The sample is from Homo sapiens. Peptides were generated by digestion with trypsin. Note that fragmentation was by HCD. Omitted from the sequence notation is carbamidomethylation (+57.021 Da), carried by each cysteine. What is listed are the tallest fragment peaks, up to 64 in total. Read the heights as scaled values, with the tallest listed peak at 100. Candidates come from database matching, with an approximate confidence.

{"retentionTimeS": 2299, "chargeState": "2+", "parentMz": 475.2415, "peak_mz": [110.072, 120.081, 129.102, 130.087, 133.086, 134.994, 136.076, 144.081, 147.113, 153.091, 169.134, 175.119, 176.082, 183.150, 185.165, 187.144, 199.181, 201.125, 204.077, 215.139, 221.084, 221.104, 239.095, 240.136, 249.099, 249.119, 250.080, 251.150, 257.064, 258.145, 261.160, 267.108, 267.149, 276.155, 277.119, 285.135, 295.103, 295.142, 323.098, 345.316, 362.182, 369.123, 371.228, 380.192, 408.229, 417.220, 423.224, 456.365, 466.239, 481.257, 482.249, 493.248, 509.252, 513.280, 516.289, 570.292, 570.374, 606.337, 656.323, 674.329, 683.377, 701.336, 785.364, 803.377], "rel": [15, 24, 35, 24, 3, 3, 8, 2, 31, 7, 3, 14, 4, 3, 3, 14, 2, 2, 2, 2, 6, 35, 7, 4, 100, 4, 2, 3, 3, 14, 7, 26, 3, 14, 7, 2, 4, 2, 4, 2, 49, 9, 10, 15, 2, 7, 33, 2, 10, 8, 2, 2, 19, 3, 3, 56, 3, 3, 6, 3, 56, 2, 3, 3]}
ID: EHLFFQ(deam)K
Chance of being right: 99%
Molecular formula: C46H64N10O12; Calculated monoisotopic mass: 948.4705 Da; Mass error: -2.2 ppm; Bond coverage: 5 of 6; Organism: Homo sapiens; Order not fixed by the main ion series: E1-H2
Assignments: 110.072 = imm(H), 120.081 = imm(F), 129.102 = y1-18, 130.087 = y1-17, 147.113 = y1, 249.099 = b2-18, 251.150 = int. HL, 258.145 = y2-18, 261.160 = int. LF, 267.108 = b2, 267.149 = int. FF-28, 276.155 = y2, 277.119 = int. FQ(deam), 295.142 = int. FF, 362.182 = b3-18, 380.192 = b3, 408.229 = int. LFF, 423.224 = y3, 466.239 = prec-18^2, 509.252 = b4-18, 570.292 = y4, 656.323 = b5-18, 674.329 = b5, 683.377 = y5, 785.364 = b6-18, 803.377 = b6